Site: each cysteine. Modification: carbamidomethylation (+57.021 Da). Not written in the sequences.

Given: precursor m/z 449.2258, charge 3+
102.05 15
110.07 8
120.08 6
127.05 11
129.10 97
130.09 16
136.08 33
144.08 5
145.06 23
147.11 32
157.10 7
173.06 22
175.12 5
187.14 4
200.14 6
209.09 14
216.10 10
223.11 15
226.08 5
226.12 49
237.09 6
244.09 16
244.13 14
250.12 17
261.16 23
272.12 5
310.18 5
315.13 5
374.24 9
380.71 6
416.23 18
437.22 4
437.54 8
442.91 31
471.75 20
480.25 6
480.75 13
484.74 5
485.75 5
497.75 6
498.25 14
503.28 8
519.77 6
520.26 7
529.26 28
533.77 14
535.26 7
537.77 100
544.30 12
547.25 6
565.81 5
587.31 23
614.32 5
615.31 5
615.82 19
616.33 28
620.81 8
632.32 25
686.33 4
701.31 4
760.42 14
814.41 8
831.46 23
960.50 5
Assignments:
| m/z | ion |
|---|---|
| 147.11 | y1 +K |
| 261.16 | y2 +N |
| 374.24 | y3 +I |
| 503.28 | y4 +E |
| 632.32 | y5 +E |
| 760.42 | y6 +K |
| 380.71 | y6^2+ |
| 831.46 | y7 +A |
| 416.23 | y7^2+ |
| 960.50 | y8 +E |
| 480.75 | y8^2+ |
| 537.77 | y9^2+ +N |
| 587.31 | y10^2+ +V |
| 615.82 | y11^2+ +G |
| 173.06 | b2 +DG |
| 272.12 | b3 +V |
| 129.10 | y1-18 |
| 130.09 | y1-17 |
| 614.32 | y5-18 |
| 471.75 | y8-18^2+ |
| 529.26 | y9-17^2+ |
| 145.06 | a2 |
| 244.13 | a3 |
| 157.10 | GV internal |
| 200.14 | AK internal |
| 216.10 | NE-28 internal |
| 226.08 | NE-18 internal |
| 244.09 | NE internal |
| 315.13 | NEA internal |
| 102.05 | imm E |
Possible identities:
- DGVNEAKEEINK (confident)
Mods: none
Chemical formula: C55H92N16O23
Monoisotopic mass: 1344.6521 Da
Mass error: +2.6 ppm
Share of listed intensity explained: 62%
Bond coverage: 11 of 11
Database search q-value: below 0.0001
Observed mass: 1344.656 Da

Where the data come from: Peptides were generated by digestion with trypsin. Run on Orbitrap Exploris 480, fragmented with HCD.